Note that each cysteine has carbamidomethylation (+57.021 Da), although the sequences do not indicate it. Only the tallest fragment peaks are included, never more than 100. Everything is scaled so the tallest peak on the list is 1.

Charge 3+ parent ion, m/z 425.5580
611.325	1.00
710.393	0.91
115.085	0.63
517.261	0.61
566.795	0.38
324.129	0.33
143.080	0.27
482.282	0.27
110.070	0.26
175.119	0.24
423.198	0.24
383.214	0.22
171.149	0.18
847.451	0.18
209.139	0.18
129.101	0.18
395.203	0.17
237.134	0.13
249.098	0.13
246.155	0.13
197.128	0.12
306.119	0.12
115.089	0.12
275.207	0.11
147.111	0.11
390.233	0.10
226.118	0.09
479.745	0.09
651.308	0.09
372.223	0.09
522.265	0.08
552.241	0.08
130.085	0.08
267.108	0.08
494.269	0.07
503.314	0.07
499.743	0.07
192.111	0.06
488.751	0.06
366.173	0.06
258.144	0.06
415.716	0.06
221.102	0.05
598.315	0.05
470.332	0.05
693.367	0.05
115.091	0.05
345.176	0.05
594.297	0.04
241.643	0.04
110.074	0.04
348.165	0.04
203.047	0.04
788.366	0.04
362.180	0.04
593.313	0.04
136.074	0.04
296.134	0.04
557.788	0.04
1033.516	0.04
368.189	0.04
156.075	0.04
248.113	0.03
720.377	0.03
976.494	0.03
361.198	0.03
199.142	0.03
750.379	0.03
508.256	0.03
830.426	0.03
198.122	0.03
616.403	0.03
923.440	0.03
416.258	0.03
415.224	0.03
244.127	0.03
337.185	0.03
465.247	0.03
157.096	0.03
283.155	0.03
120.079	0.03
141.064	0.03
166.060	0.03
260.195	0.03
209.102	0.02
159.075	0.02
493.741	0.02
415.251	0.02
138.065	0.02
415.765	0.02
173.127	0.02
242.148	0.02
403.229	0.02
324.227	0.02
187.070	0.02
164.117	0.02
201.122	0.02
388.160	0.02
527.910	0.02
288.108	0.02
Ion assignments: 175.119 (y1) | 246.155 (y2) | 383.214 (y3) | 192.111 (y3^2+) | 482.282 (y4) | 241.643 (y4^2+) | 611.325 (y5) | 710.393 (y6) | 847.451 (y7) | 976.494 (y8) | 488.751 (y8^2+) | 1033.516 (y9) | 517.261 (y9^2+) | 345.176 (y9^3+) | 566.795 (y10^2+) | 143.080 (b1) | 242.148 (b2) | 593.313 (y5-H2O) | 594.297 (y5-NH3) | 693.367 (y6-NH3) | 830.426 (y7-NH3) | 415.224 (y7-H2O^2+) | 415.716 (y7-NH3^2+) | 479.745 (y8-H2O^2+) | 508.256 (y9-H2O^2+) | 557.788 (y10-H2O^2+) | 115.085 (a1) | 129.101 (internal VG-CO) | 157.096 (internal VG) | 159.075 (internal GE-CO) | 187.070 (internal GE) | 209.102 (internal HA) | 209.139 (internal HV-CO) | 237.134 (internal HV) | 249.098 (internal EH-H2O) | 267.108 (internal EH) | 306.119 (internal GEH-H2O) | 324.129 (internal GEH) | 423.198 (internal VGEH) | 465.247 (internal HVEV) | 110.070 (imm(H))
Candidate: (carb)-VVGEHVEVHAR [secure, 99%]
Calculated monoisotopic mass: 1273.6527 Da; Share of listed intensity explained: 71%; Source protein: Heat shock protein beta-6 (HSPB6, O14558); Protein's organism: Homo sapiens; Neutral mass: 1273.652 Da

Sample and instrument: The biological material was derived from Homo sapiens. Sample conditions: clinical group: histologically normal; time: adult; material: spinal cord; extract: basic reversed-phase peptide fractionation; method: basic reversed-phase fractionation, LTQ Orbitrap Elite; fraction: 21. Protease for the digest: trypsin. Fragmentation was carried out by HCD.